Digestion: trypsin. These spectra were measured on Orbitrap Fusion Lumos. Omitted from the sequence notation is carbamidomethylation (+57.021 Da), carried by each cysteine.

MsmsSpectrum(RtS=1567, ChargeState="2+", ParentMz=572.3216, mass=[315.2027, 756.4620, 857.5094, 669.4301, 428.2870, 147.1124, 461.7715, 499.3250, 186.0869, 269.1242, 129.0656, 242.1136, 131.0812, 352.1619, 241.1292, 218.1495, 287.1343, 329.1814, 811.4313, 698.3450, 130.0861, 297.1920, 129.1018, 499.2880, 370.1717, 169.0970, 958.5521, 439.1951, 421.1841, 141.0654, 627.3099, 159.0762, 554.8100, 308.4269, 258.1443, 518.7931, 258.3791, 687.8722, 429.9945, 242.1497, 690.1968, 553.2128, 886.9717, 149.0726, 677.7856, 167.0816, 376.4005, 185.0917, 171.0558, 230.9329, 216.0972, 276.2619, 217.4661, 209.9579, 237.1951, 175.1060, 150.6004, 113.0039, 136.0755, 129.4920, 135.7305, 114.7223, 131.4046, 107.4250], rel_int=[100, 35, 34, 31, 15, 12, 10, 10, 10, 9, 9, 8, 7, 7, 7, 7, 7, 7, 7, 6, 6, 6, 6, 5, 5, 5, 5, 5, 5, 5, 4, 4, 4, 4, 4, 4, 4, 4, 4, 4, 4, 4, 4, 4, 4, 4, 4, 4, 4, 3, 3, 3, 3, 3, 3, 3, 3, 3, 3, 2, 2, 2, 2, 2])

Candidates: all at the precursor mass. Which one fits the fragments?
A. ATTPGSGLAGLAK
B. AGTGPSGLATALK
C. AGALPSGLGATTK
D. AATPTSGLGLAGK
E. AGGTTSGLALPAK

AGGTTSGLALPAK (E). Matched b and y ions stand at 3 for A, 4 for B, 2 for C, 1 for D and 12 for E.

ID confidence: firm, 99%
Annotated peaks:
y1	147.1124
y2	218.1495
y3	315.2027
y4	428.2870
y5	499.3250
y7	669.4301
y8	756.4620
y9	857.5094
y10	958.5521
b2	129.0656
b3	186.0869
b4	287.1343
y1-18	129.1018
y1-17	130.0861
y3-18	297.1920
y11-18^2	499.2880
b4-18	269.1242
b5-18	370.1717
b8-18	627.3099
b9-18	698.3450
b10-18	811.4313
internal GT-28	131.0812
internal GT-18	141.0654
internal GT	159.0762
internal PA	169.0970
internal GGT	216.0972
internal GLA	242.1497
internal SGL	258.1443
internal SGLA	329.1814